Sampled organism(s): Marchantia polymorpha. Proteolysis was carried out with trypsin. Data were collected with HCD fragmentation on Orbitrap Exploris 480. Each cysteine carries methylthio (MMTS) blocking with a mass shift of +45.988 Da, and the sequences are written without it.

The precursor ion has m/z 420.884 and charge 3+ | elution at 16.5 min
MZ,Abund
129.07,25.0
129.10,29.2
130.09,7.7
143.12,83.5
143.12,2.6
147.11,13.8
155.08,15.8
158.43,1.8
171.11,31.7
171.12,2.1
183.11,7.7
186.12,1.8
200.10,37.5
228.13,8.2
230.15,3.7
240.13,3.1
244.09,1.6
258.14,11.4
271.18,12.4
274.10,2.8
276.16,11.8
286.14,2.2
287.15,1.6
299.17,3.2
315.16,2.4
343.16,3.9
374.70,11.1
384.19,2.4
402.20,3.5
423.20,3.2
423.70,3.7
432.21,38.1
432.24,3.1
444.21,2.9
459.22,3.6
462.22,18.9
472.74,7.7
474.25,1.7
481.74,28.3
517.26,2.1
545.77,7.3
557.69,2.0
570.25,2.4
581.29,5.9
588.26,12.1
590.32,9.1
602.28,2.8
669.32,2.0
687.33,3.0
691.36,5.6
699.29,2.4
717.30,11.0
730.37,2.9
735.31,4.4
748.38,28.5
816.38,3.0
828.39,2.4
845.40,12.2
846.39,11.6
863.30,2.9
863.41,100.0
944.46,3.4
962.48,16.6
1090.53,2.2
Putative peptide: VAGAVN(+0.98)GTKGEEK, confident
Calculated mass: 1259.6357 Da; Cleavages seen: 11 of 12; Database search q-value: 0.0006; Protein: 3'-phosphate/5'-hydroxy nucleic acid ligase (AXG93_93s1330, A0A176WT43); Position in protein: 740-752; Taxon: Marchantia polymorpha; Precursor neutral mass: 1259.630 Da
Fragment matches: 147.11 = y1 | 276.16 = y2 | 462.22 = y4 | 590.32 = y5 | 691.36 = y6 | 748.38 = y7 | 374.70 = y7++ | 863.41 = y8 | 432.21 = y8++ | 962.48 = y9 | 481.74 = y9++ | 517.26 = y10++ | 1090.53 = y11 | 545.77 = y11++ | 581.29 = y12++ | 171.11 = b2 | 228.13 = b3 | 299.17 = b4 | 129.10 = y1-H2O | 130.09 = y1-NH3 | 258.14 = y2-H2O | 444.21 = y4-H2O | 287.15 = y5-NH3++ | 730.37 = y7-H2O | 845.40 = y8-H2O | 423.20 = y8-H2O++ | 944.46 = y9-H2O | 472.74 = y9-H2O++ | 143.12 = a2 | 271.18 = a4 | 129.07 = int AG | 186.12 = int KG | 200.10 = int AGA | 230.15 = int TK | 274.10 = int N(+0.98)GT | 286.14 = int AVN(+0.98) | 315.16 = int KGE | 343.16 = int GAVN(+0.98) | 402.20 = int N(+0.98)GTK